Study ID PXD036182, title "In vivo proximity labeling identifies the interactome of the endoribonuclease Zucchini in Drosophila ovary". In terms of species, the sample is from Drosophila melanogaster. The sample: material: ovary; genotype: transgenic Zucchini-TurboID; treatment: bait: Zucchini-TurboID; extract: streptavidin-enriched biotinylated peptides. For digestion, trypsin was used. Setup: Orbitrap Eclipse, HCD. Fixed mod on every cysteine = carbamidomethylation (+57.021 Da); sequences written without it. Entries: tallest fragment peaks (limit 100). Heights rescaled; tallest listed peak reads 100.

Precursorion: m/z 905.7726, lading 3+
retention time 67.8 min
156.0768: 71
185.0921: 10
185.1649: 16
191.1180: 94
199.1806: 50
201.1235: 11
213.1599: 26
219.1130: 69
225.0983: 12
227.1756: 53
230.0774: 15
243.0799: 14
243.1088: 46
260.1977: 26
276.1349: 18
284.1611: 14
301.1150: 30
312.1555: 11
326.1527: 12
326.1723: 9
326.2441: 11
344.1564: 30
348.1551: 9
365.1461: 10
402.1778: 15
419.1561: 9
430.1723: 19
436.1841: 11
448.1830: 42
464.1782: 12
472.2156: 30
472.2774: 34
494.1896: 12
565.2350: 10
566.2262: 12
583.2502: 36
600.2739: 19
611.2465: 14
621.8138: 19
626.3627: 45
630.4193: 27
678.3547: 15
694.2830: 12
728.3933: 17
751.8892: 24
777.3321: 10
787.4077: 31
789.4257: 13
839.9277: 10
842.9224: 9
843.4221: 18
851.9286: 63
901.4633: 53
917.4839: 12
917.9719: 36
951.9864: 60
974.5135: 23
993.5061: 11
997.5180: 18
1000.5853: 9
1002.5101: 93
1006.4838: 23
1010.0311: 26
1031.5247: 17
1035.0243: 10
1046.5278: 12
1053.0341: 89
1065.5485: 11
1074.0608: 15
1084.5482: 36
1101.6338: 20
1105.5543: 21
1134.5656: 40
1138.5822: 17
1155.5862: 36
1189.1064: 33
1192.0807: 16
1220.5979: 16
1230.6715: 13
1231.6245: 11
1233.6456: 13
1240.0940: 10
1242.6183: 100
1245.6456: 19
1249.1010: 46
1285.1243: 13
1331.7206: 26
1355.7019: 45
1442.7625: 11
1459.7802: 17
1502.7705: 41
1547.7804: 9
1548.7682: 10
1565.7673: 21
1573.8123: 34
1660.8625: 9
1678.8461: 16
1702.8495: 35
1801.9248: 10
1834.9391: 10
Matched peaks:
ion	m/z
y(13)	1242.62
a(2)	191.12
y(20)^2+	1002.51
y(21)^2+	1053.03
y(1)	156.08
b(2)	219.11
y(17)^2+	851.93
y(19)^2+	951.99
y(18)^2+	901.46
y(25)^2+	1249.10
y(2)	243.11
y(14)	1355.70
b(5)	448.18
y(15)	1502.77
y(22)^2+	1134.57
y(6)-NH3	583.25
y(12)	1155.59
y(11)	1084.55
y(17)	1702.85
y(16)	1573.81
y(16)^2+	787.41
y(5)	472.22
y(3)	344.16
int AGGD	301.12
y(15)^2+	751.89
y(13)^2+	621.81
y(6)	600.27
b(5)-H2O	430.17
y(10)	997.52
b(3)	276.13
y(17)-NH3^2+	843.42
y(24)^2+	1220.60
y(23)^2+	1192.08
int GGD	230.08
y(14)^2+	678.35
b(6)	611.25
b(7)-H2O	694.28
y(2)-H2O	225.10
y(20)-H2O^2+	993.51
int TV	201.12
y(25)-H2O^2+	1240.09
y(18)	1801.92
y(17)-H2O^2+	842.92
int EAF	348.16
Best candidate: FAGGDYTTTVEAFISASGRAIQGATSH
Match probability: 0.99
Elemental formula: C118H179N33O41; Calculated monoisotopic mass: 2714.2936 Da; Precursor error: +0.9 ppm; Intensity explained: 61%; Bonds covered: 21 of 26; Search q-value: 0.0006; Neutral mass: 2714.296 Da